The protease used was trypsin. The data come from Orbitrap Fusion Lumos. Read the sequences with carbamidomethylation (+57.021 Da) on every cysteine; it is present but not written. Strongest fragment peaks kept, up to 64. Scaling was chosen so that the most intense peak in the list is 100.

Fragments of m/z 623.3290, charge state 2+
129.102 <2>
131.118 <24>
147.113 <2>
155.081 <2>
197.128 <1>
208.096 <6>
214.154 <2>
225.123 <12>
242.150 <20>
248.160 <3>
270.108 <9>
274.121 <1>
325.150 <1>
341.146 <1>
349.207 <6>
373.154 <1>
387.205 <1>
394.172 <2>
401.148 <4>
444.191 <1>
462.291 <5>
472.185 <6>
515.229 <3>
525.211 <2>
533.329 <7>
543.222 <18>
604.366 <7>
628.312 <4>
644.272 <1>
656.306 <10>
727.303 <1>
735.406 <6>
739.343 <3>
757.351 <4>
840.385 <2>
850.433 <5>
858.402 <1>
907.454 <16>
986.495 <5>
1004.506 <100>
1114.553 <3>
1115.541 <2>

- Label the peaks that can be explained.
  {"129.10": "y1-H2O", "147.11": "y1", "155.08": "int. PG", "214.15": "a2", "225.12": "b2-NH3", "242.15": "b2", "248.16": "y2", "270.11": "int. PGD", "274.12": "int. MAA", "349.21": "y3", "387.21": "int. MAAI", "401.15": "int. PGDM", "462.29": "y4", "472.19": "int. PGDMA", "533.33": "y5", "543.22": "int. PGDMAA", "604.37": "y6", "735.41": "y7", "850.43": "y8", "907.45": "y9", "986.50": "y10-H2O", "1004.51": "y10", "1114.55": "y11-H2O", "1115.54": "y11-NH3"}

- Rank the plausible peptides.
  {"LQPGDMAAITTK": 0.99}

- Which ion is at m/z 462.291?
  m/z 462.291: y4, the last 4 residues (ITTK), charge 1+.

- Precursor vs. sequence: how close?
  A theoretical m/z of 623.3290 puts the error at 0.0 ppm.